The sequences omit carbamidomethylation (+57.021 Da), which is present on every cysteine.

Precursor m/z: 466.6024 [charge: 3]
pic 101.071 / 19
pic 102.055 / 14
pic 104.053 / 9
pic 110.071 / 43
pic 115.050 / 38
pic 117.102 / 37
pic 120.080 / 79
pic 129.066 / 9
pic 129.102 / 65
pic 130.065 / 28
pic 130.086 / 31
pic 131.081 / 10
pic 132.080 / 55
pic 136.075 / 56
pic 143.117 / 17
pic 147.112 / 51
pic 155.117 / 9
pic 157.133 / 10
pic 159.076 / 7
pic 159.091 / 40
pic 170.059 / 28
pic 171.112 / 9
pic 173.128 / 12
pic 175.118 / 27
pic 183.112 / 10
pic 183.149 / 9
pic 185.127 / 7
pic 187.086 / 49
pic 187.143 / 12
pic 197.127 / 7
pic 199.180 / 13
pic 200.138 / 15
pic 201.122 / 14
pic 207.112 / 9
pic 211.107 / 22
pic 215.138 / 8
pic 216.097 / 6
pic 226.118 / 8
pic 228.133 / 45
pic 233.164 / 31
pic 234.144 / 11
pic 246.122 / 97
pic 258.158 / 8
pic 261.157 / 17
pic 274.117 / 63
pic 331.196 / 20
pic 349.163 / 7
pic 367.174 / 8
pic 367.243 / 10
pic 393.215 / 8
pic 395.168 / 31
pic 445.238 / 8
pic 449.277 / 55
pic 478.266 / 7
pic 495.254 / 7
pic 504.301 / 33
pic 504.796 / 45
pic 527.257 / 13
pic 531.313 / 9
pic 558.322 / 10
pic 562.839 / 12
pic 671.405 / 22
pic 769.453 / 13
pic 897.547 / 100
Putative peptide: SWVQPLRPLSSK (90%)
Calculated mass: 1396.7827 Da; Precursor error: +1.9 ppm; Bond coverage: 5 of 11; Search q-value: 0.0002; Protein match: Tripeptidyl-peptidase 2 (TPP2, A0A671TKE1); Taxon: Sparus aurata
Ion assignments: 101.071 -> imm(Q); 129.102 -> y1-H2O; 130.086 -> y1-NH3; 147.112 -> y1; 159.091 -> imm(W); 234.144 -> y2; 246.122 -> a2; 274.117 -> b2; 367.243 -> int. PLR; 449.277 -> y8^2+; 504.301 -> y9-H2O^2+; 504.796 -> y9-NH3^2+; 531.313 -> y5; 562.839 -> y10^2+; 897.547 -> y8

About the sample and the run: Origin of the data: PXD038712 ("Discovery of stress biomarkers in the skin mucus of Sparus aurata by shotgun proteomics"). Sample from Sparus aurata. The sample: material: skin mucus; treatment: hypoxia. The enzyme used for digestion was trypsin. Analysis was carried out on Q Exactive.